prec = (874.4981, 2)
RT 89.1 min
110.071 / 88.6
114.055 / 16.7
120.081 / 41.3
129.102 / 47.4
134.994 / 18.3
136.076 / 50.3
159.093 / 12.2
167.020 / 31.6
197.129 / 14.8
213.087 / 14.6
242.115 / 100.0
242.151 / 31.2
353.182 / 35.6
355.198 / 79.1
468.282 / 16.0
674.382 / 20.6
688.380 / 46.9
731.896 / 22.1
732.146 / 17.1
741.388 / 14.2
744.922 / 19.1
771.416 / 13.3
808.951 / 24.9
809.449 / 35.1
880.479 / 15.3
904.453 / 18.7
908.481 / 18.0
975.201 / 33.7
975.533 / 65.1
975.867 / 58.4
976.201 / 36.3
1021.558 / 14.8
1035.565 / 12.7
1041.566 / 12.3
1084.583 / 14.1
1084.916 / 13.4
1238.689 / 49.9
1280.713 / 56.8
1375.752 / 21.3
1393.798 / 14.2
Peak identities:
mz,ion
1280.713,y10
1393.798,y11
114.055,b1
242.115,b2
355.198,b3
468.282,b4
1238.689,b10
1375.752,b11
688.380,b11(2+)
744.922,b12(2+)
808.951,b13(2+)
242.151,y2-H2O
771.416,internal-PIRFQE
110.071,imm. H
120.081,imm. F
809.449,b13(2+) iso1
Assignment: (ac)-AQILPIRFQEHLQL
ID confidence: confident
Mods: acetylation on the N-terminus
Precursor mass error: +2.0 ppm
Intensity explained: 52%
Cleavages seen: 8 of 13
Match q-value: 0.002
Protein match: Clathrin heavy chain 1 (CLTC, Q00610)
Species: Homo sapiens

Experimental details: The study covers Escherichia coli and Homo sapiens. These peptides were analyzed without prior protease digestion. MS2 spectra: HCD, acquired on Orbitrap Exploris 480.